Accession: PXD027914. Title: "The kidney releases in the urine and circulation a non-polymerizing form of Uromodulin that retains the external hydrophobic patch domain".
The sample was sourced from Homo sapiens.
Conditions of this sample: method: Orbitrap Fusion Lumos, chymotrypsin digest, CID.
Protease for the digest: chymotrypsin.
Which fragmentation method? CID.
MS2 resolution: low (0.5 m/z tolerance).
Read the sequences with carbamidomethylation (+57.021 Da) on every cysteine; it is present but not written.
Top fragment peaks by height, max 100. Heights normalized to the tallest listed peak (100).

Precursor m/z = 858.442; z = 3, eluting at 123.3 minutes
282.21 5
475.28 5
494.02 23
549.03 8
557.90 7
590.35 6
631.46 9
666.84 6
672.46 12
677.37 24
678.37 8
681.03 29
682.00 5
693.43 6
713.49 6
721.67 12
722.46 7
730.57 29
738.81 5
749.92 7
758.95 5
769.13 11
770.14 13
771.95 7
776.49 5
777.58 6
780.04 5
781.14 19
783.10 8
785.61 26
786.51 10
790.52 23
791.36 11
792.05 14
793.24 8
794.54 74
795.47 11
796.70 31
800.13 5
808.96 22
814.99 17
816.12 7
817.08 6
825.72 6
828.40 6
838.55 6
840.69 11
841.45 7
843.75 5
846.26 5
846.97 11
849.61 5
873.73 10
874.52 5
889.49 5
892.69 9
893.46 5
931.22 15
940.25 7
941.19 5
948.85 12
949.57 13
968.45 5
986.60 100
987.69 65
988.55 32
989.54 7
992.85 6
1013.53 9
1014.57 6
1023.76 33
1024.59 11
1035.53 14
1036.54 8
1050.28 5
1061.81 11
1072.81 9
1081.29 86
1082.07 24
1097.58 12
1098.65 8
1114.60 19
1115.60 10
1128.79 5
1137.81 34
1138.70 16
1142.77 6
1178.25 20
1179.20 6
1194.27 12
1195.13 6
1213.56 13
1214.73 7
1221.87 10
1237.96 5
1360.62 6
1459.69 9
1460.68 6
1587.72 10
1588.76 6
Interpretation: VSLLDANDNAPEVVQPVLSDGKASL with a sodium ion in place of a proton (+21.982 Da) (unlocalised)
Certainty: 0.90
Species: Homo sapiens; Measured neutral mass: 2572.304 Da
Identified fragments: 282.21 -> b3-H2O; 475.28 -> y5; 494.02 -> y10++; 557.90 -> y11++; 590.35 -> y6; 631.46 -> b12++; 677.37 -> y7; 678.37 -> y7 13C; 681.03 -> b13++; 713.49 -> b7; 730.57 -> b14++; 771.95 -> y15-H2O++; 781.14 -> y15++; 785.61 -> b15-H2O++; 790.52 -> y8; 791.36 -> y8 13C; 794.54 -> b15++; 828.40 -> b8; 873.73 -> y17++; 889.49 -> y9; 892.69 -> b17++; 931.22 -> y18++; 986.60 -> y10; 987.69 -> y10 13C; 1013.53 -> b10; 1023.76 -> y20++; 1050.28 -> b20++; 1081.29 -> y21++; 1097.58 -> y11-NH3; 1098.65 -> y11-NH3 13C; 1114.60 -> y11; 1115.60 -> y11 13C; 1137.81 -> y22++; 1142.77 -> b22++; 1178.25 -> b23++; 1194.27 -> y23++; 1213.56 -> y12 or b24-NH3++; 1221.87 -> b24++; 1360.62 -> b13; 1459.69 -> b14; 1460.68 -> b14 13C; 1587.72 -> b15; 1588.76 -> b15 13C